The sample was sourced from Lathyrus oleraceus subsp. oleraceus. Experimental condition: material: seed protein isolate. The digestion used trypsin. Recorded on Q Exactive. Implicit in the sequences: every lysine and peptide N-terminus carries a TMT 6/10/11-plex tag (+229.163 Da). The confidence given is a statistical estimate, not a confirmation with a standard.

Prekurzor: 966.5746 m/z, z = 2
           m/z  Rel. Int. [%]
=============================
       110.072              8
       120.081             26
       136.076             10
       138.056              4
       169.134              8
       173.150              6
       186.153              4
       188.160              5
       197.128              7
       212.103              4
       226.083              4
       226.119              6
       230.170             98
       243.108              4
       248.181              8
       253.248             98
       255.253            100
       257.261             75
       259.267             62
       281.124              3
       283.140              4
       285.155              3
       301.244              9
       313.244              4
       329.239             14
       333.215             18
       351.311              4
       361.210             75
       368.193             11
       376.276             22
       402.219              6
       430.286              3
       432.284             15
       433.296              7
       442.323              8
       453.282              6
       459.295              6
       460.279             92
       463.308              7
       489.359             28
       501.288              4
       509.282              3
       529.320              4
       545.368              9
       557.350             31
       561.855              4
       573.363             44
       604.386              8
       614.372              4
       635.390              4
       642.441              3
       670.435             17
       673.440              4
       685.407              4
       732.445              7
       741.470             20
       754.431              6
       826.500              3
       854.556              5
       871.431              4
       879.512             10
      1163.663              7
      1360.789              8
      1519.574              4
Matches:
- MVIPVGNIFQDLK | very strong
Modifications: only the fixed ones; Share of listed intensity explained: 43%; Bond coverage: 10 of 12; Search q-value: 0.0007; Observed mass: 1931.135 Da; Stretches of unproven order: P4-V5, N7-I8
What each peak is:
| m/z | ion |
|---|---|
| 120.081 | immonium F |
| 230.170 | tag ion |
| 285.155 | GNI internal |
| 333.215 | a_1+ |
| 361.210 | b_1+ |
| 368.193 | PVGN internal |
| 376.276 | y_1+ |
| 432.284 | a_2+ |
| 460.279 | b_2+ |
| 489.359 | y_2+ |
| 545.368 | a_3+ |
| 573.363 | b_3+ |
| 604.386 | y_3+ |
| 732.445 | y_4+ |
| 826.500 | b_6+ |
| 879.512 | y_5+ |
| 1163.663 | y_8+ |